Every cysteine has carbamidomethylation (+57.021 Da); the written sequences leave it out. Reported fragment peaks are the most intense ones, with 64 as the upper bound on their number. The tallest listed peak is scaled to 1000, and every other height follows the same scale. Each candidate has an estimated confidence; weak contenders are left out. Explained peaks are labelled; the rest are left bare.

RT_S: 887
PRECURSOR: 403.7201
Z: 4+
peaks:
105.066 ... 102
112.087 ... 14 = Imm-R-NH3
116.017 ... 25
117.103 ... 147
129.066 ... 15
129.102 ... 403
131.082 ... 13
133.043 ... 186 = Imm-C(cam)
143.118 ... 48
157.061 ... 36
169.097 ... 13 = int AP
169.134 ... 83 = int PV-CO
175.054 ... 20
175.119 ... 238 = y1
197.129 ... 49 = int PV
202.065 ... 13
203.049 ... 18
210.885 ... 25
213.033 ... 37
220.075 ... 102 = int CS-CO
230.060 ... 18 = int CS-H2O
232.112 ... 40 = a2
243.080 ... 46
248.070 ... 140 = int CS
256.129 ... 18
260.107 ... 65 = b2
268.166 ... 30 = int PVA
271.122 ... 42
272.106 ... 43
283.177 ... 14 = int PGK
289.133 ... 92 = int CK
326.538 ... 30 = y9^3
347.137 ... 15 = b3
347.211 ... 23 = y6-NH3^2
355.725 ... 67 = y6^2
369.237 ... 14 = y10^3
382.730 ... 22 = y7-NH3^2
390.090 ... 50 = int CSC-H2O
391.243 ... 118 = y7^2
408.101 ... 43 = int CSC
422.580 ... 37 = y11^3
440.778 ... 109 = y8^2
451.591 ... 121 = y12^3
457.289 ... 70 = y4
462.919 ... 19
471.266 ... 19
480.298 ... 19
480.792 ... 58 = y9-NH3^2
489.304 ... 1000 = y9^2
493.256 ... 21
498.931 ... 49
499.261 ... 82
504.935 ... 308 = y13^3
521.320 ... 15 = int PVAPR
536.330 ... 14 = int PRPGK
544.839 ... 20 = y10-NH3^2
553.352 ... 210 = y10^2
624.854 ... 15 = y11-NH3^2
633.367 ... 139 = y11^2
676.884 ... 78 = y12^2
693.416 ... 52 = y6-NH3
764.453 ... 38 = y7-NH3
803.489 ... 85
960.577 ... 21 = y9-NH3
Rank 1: VCSCKPVAPRPGKR
Certainty: near certain
Also possible: n/a
Chemical formula: C67H118N24O18S2; Precursor mass error: +1.0 ppm; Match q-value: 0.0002; Residues whose order the peaks leave open: P9-R10, P11-K13

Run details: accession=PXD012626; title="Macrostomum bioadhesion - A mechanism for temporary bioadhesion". Species: Macrostomum lignano. The sample: strain: DV1; material: tail tissue; extract: deglycosylated. The digestion used trypsin. Instrument: Q Exactive, HCD.